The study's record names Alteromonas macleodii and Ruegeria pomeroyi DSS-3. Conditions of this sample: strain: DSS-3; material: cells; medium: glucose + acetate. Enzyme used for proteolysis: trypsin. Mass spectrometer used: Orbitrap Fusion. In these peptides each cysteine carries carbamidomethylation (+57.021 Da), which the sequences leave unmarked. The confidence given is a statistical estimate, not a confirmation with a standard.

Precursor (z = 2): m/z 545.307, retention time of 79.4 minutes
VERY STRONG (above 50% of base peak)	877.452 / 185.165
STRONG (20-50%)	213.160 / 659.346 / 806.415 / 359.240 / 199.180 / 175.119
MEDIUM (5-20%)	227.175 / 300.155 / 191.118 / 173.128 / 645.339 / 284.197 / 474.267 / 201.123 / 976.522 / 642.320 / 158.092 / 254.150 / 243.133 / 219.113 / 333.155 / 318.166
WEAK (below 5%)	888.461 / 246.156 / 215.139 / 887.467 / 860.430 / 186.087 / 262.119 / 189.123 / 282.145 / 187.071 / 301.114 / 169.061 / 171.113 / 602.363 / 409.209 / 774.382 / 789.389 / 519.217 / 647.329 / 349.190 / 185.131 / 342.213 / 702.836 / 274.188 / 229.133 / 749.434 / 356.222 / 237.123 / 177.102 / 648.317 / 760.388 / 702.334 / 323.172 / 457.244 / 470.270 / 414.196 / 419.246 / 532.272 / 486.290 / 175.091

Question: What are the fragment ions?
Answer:
y1 175.119
y2 246.156
y3 359.240
y4 474.267
y6 659.346
y7 806.415
y8 877.452
y9 976.522
b2 213.160
b3 284.197
y1-NH3 158.092
y3-NH3 342.213
y4-NH3 457.244
y6-NH3 642.320
y7-NH3 789.389
y8-NH3 860.430
a2 185.165
internal-VA 171.113
internal-NA 186.087
internal-AD 187.071
internal-AF-CO 191.118
internal-AF 219.113
internal-FN 262.119
internal-ADL 300.155
internal-NAD 301.114
internal-AFN 333.155
internal-NADL 414.196

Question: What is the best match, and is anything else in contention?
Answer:
1) LVAFNADLAR (99%)

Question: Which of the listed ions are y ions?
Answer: y1, y2, y3, y4, y6, y7, y8 and y9.

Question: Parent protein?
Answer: Protein nucleotidyltransferase YdiU (ydiU, Q5LQK9, Ruegeria pomeroyi), residues 32 to 41.

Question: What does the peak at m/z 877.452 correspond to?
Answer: m/z 877.452 is identified as y8, representing the last 8 residues (AFNADLAR), charge 1+.